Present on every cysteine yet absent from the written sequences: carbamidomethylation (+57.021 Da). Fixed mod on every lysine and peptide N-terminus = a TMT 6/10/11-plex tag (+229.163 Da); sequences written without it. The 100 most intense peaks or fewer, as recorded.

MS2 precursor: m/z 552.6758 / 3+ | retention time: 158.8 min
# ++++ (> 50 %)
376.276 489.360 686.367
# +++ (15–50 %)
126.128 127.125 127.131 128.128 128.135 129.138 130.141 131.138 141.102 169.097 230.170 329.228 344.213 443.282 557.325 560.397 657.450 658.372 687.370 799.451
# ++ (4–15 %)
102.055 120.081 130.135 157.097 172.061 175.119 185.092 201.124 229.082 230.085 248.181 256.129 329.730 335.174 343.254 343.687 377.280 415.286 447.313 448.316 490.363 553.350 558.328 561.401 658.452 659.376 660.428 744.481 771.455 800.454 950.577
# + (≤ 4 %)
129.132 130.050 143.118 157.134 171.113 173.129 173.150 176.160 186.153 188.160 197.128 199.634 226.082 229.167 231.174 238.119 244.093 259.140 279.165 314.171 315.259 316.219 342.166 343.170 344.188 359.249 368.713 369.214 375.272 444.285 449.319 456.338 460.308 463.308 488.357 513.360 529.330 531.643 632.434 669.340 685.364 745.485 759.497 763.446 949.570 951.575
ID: NVNEIISPALK [99%]
Modified residues: only the fixed ones
Error: +1.9 ppm
Explained intensity: 83%
Measured neutral mass: 1655.006 Da
Marked peaks: 102.055 imm(E), 126.128 tag reporter, 127.125 tag reporter, 127.131 tag reporter, 128.128 tag reporter, 128.135 tag reporter, 129.132 tag reporter, 129.138 tag reporter, 130.135 tag reporter, 130.141 tag reporter, 131.138 tag reporter, 141.102 int PA-CO, 157.097 int SP-CO, 169.097 int PA, 173.129 int IS-CO, 185.092 int SP, 201.124 int IS, 226.082 int NE-H2O, 230.170 tag ion, 231.174 tag ion iso1, 238.119 int SPA-H2O, 244.093 int NE, 256.129 int SPA, 316.219 a1+, 329.228 y4++, 329.730 y4++ iso1, 344.213 b1+, 359.249 y1-NH3+, 369.214 int ISPA, 376.276 y1+, 377.280 y1+ iso1, 415.286 a2+, 443.282 b2+, 444.285 b2+ iso1, 489.360 y2+, 490.363 y2+ iso1, 529.330 a3+, 557.325 b3+, 558.328 b3+ iso1, 560.397 y3+, 561.401 y3+ iso1, 657.450 y4+, 658.372 a4+, 658.452 y4+ iso1, 659.376 a4+ iso1, 669.340 b4-NH3+, 686.367 b4+, 687.370 b4+ iso1, 744.481 y5+, 745.485 y5+ iso1, 771.455 a5+, 799.451 b5+, 800.454 b5+ iso1

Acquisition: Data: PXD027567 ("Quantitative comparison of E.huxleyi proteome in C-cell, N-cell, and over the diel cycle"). The sample material stems from Emiliania huxleyi. Enzyme: trypsin. The measurements used Q Exactive HF as the mass spectrometer and HCD for fragmentation.